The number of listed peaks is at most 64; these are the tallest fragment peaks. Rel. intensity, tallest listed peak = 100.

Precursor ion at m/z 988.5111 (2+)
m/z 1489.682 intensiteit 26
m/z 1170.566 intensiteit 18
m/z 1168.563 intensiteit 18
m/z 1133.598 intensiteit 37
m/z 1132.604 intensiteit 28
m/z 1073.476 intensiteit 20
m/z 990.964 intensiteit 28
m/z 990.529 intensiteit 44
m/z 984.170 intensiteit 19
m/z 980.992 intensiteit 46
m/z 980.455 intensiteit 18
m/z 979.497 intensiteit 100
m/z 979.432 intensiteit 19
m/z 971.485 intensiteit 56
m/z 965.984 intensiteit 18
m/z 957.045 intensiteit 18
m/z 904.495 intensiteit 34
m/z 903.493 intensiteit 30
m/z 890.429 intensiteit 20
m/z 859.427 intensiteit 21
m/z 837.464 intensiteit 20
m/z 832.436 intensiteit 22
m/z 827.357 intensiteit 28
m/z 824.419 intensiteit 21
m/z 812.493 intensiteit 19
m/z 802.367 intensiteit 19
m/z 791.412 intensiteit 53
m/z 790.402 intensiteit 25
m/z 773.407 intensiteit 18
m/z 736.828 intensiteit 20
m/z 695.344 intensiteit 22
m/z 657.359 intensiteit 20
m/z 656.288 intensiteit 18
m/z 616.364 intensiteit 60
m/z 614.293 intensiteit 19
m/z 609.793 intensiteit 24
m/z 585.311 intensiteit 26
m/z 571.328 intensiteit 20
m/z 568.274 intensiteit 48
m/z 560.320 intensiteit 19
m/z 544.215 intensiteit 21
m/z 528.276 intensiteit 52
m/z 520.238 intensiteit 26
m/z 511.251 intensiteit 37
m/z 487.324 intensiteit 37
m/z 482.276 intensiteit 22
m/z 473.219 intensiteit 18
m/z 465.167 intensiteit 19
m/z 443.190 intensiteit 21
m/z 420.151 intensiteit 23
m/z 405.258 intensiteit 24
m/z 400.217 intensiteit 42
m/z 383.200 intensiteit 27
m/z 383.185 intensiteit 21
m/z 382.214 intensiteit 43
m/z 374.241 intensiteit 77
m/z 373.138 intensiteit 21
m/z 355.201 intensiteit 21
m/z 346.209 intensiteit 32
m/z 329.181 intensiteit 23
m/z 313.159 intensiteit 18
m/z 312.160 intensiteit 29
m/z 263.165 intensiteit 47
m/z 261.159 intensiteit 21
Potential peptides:
* QLSAQGQMTQLC[+71.0371]ELINK - secure, 99%
Modified residues: propionamide on C12; Molecular formula: C82H142N24O28S2; Error: +10.6 ppm; Bonds covered: 10 of 16; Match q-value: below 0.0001; Source protein: COP9 signalosome complex subunit 3 (COPS3, Q9UNS2); Precursor neutral mass: 1975.008 Da; Stretches of unproven order: Q1-S3, G6-M8, T9-Q10, N16-K17
Explained peaks: 979.497 (precursor-H2O²⁺), 374.241 (y3), 616.364 (y5), 528.276 (b5), 568.274 (b6-NH3), 382.214 (b4-H2O), 400.217 (b4), 487.324 (y4), 1133.598 (y9 iso1), 511.251 (b5-NH3), 903.493 (y7), 312.160 (b3-NH3), 827.357 (b8-NH3), 1132.604 (y9), 383.200 (b4-NH3), 1489.682 (b13), 790.402 (y6), 329.181 (b3), 695.344 (b7-H2O), 261.159 (y2), 859.427 (y15-NH3²⁺), 824.419 (y14²⁺), 1168.563 (b11-H2O)

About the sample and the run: Derived from Homo sapiens. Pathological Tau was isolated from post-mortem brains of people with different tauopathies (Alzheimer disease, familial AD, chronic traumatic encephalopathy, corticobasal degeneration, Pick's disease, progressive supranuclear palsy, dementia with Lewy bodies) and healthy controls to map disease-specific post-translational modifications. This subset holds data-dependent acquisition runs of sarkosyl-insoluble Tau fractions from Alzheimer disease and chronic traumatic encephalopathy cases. The sample: material: cerebral cortex; clinical group: Alzheimer disease; extract: sarkosyl-insoluble fraction. Enzyme: trypsin. The instrument used was timsTOF Pro.